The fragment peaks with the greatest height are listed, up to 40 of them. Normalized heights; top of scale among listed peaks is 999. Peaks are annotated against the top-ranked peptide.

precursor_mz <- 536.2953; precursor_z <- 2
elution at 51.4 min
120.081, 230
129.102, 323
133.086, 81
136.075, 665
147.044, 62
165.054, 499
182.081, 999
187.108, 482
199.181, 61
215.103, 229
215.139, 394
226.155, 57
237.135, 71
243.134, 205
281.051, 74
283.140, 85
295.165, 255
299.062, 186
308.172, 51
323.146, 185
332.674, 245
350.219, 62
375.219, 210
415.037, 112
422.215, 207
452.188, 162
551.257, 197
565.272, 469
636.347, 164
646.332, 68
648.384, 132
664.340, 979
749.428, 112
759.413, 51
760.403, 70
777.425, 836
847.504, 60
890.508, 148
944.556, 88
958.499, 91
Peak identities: 182.08 -> y1+ +Y, 295.17 -> y2+ +L, 958.50 -> y8+, 243.13 -> b2+ +IE, 565.27 -> b5+ +NAH, 283.14 -> b5++, 664.34 -> b6+ +V, 332.67 -> b6++, 777.43 -> b7+ +L, 890.51 -> b8+ +L, 646.33 -> b6-H2O+, 759.41 -> b7-H2O+, 760.40 -> b7-NH3+, 215.14 -> a2+, 636.35 -> a6+, 749.43 -> a7+, 237.14 -> internal HV, 308.17 -> internal AHV, 323.15 -> internal NAH, 350.22 -> internal HVL, 422.22 -> internal NAHV, 452.19 -> internal ENAH, 136.08 -> imm(Y)
Call: IENAHVLLY (99%)
Modified residues: none
Calculated mass: 1070.5760 Da
Precursor mass error: +0.0 ppm
Matched intensity: 68%
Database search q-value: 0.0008
From protein: Iron-responsive element-binding protein 2 (IREB2, P48200)
Species: Homo sapiens
Residues whose order the peaks leave open: N3-H5

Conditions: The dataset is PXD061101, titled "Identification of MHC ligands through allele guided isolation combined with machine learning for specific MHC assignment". Taxonomy: Homo sapiens. Digestion enzyme: none used. Note that the data were acquired on Q Exactive with HCD fragmentation.